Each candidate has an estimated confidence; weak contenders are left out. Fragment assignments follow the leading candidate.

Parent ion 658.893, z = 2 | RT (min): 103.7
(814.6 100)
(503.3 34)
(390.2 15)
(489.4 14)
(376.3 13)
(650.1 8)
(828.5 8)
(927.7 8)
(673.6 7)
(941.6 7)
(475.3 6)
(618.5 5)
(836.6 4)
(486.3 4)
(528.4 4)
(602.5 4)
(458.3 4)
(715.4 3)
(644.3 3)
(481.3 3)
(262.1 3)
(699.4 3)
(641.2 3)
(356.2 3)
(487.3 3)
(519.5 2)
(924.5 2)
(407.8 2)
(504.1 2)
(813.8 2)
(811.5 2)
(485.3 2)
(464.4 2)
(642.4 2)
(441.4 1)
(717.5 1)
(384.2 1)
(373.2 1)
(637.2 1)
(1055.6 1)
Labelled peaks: 262.1 (b2), 373.2 (b3-17), 376.3 (y1), 390.2 (b3), 407.8 (y5^2), 475.3 (a4), 485.3 (b4-18), 486.3 (b4-17), 489.4 (y2), 503.3 (b4), 528.4 (y7^2), 618.5 (y3), 650.1 (parent-18^2), 699.4 (b6), 811.5 (b7-17), 814.6 (y5), 828.5 (b7), 924.5 (b8-17), 927.7 (y6), 941.6 (b8)
Interpretation: FNQLPVELK[TMT6plex] (prob. 99%)
Formula: C59[13C]4H102N13[15N]O16
Monoisotopic mass: 1315.7703 Da
Backbone bonds with an ion: 6 of 8
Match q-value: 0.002
Measured neutral mass: 1315.771 Da

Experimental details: Biological source: Homo sapiens. Conditions of this sample: run type: fraction series; strain: Jurkat; material: cells; health: T-cell acute lymphoblastic leukemia cell line; time: 4 hours; tmt channels: vehicle (DMSO) x3, ALV1 1 µM, ALV2 1 µM; fraction: 22. Digestion: trypsin. Note that the data were acquired on Orbitrap Fusion Lumos with CID fragmentation. Fragment tolerance: 0.5 m/z.